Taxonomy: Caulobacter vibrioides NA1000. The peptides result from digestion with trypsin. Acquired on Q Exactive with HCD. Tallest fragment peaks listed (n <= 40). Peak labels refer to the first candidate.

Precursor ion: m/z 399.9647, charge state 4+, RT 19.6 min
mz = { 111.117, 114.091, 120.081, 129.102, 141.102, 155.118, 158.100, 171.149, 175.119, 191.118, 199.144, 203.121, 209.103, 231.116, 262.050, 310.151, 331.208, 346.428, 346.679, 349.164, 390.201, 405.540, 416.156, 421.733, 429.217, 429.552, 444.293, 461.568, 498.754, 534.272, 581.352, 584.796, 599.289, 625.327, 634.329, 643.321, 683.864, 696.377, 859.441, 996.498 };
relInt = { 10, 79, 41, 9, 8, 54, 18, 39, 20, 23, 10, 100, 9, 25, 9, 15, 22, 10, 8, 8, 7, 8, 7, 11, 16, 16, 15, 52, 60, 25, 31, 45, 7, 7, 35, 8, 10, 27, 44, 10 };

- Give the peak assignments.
  y1+ +R = 175.119, y3+ +GV = 331.208, y4+ +L = 444.293, y5+ +H = 581.352, y6+ +D = 696.377, y7+ +Y = 859.441, y8+ +H = 996.498, y8++ = 498.754, y9++ +A = 534.272, y10++ +T = 584.796, y10+++ = 390.201, y11++ +V = 634.329, y12++ +V = 683.864, b2+ +VM = 231.116, y11-H2O++ = 625.327, a2+ = 203.121, internal VV-CO = 171.149, internal VV = 199.144, internal AH = 209.103, internal TAH = 310.151, internal HYD = 416.156

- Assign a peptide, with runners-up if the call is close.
  VMVVTAHYDHLGVR, very high

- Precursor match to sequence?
  With a calculated m/z of 399.9633, the error comes to +3.4 ppm.

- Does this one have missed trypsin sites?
  Zero missed sites.